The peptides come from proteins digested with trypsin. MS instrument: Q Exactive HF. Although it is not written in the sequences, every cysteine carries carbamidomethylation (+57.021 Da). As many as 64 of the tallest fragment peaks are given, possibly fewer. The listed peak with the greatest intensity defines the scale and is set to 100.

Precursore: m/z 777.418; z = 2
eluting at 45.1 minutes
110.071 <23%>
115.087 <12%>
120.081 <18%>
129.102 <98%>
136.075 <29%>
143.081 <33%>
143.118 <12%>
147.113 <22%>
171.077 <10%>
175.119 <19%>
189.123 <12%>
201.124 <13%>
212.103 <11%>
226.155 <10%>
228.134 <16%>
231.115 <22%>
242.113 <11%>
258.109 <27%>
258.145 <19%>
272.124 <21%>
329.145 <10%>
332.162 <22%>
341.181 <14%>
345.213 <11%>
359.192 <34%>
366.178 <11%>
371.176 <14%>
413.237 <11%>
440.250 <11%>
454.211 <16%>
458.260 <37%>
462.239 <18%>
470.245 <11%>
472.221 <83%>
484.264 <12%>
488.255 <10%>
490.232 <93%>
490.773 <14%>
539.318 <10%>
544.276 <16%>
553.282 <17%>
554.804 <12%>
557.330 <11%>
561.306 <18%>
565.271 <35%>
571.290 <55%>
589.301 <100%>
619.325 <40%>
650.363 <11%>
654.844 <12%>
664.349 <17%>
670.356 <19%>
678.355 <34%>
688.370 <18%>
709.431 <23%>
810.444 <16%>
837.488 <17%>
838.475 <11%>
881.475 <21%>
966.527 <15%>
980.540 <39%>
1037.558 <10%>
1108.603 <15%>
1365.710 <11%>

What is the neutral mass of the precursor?
The value is 1552.821 Da, the product of (m/z − 1.00728) and 2.

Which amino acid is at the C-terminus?
Residue: alanine (A).

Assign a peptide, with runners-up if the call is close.
1. AAEPAKIEAVQEAGVA - confident

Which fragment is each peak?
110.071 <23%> none
115.087 <12%> a2
120.081 <18%> none
129.102 <98%> none
136.075 <29%> none
143.081 <33%> b2
143.118 <12%> none
147.113 <22%> none
171.077 <10%> none
175.119 <19%> none
189.123 <12%> y2
201.124 <13%> none
212.103 <11%> none
226.155 <10%> none
228.134 <16%> y3-H2O
231.115 <22%> none
242.113 <11%> none
258.109 <27%> none
258.145 <19%> none
272.124 <21%> b3
329.145 <10%> none
332.162 <22%> none
341.181 <14%> none
345.213 <11%> none
359.192 <34%> none
366.178 <11%> none
371.176 <14%> none
413.237 <11%> none
440.250 <11%> none
454.211 <16%> none
458.260 <37%> none
462.239 <18%> none
470.245 <11%> none
472.221 <83%> none
484.264 <12%> none
488.255 <10%> none
490.232 <93%> none
490.773 <14%> b10^2
539.318 <10%> none
544.276 <16%> none
553.282 <17%> none
554.804 <12%> b11^2
557.330 <11%> none
561.306 <18%> none
565.271 <35%> none
571.290 <55%> none
589.301 <100%> none
619.325 <40%> b12^2
650.363 <11%> none
654.844 <12%> b13^2
664.349 <17%> none
670.356 <19%> none
678.355 <34%> none
688.370 <18%> none
709.431 <23%> none
810.444 <16%> b8
837.488 <17%> none
838.475 <11%> none
881.475 <21%> b9
966.527 <15%> none
980.540 <39%> b10
1037.558 <10%> none
1108.603 <15%> b11
1365.710 <11%> b14

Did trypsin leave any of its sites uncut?
1, after K6.

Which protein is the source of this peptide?
Uncharacterized protein (A0A7M7IMA8), residues 329 to 344.

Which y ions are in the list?
y2.

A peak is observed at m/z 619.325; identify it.
The annotation at m/z 619.325 is b12^2, which stands for the first 12 residues (AAEPAKIEAVQE), charge 2+.